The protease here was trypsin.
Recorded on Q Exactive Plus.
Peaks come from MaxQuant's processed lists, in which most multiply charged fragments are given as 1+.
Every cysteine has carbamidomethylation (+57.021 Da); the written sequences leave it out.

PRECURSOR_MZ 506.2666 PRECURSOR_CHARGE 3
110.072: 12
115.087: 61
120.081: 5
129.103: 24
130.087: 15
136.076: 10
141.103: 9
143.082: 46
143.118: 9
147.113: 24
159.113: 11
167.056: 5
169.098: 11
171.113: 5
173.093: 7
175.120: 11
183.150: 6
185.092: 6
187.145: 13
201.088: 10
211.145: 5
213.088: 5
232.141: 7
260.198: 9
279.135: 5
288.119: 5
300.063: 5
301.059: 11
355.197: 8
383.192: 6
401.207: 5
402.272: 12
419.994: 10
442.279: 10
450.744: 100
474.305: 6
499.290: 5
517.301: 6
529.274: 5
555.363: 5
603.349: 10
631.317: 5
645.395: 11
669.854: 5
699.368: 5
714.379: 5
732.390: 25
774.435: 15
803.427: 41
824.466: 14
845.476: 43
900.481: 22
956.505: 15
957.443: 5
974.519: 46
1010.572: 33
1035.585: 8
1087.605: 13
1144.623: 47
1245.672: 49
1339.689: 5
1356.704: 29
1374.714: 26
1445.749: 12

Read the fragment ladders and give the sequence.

Neutral precursor mass: 1515.778 Da, from m/z 506.2666 at charge 3+.

y series, read from the C-terminus, starting from water plus a proton (19.018):
y1 147.113: +128.095 = K
y2 260.198: +113.085 = L/I
y4 402.272: +142.074 = tentatively A + A
y5 517.301: +115.029 = D
y6 645.395: +128.094 = K
y7 774.435: +129.040 = E
y8 845.476: +71.041 = A
y9 974.519: +129.043 = E
y10 1087.605: +113.086 = L/I
y11 1144.623: +57.018 = G
y12 1245.672: +101.049 = T
y13 1374.714: +129.042 = E
y14 1445.749: +71.035 = A
Subtracting the last y ion from MH+: 71.04 = A

The steps fix AAETGLEAEKD{142.074}LK, where a mass stands for residues that they leave open. L = Leu or Ile.

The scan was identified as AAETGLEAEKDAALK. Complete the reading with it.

AA weighs 142.074, for the gap of 142.074.
The peptide's calculated mass is 1515.778 Da.

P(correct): 0.99
Assignments: 115.087: a2, 1245.672: y12, 1144.623: y11, 143.082: b2, 974.519: y9, 845.476: y8, 1356.704: y13-H2O, 1374.714: y13, 147.113: y1, 129.103: y1-H2O, 956.505: y9-H2O, 774.435: y7, 130.087: y1-NH3, 1087.605: y10, 1445.749: y14, 402.272: y4, 645.395: y6, 201.088: AE internal, 143.118: GL-CO internal, 260.198: y2, 173.093: AE-CO internal, 517.301: y5, 288.119: ETG internal, 171.113: GL internal, 401.207: ETGL internal, 714.379: y14-H2O++, 499.290: y5-H2O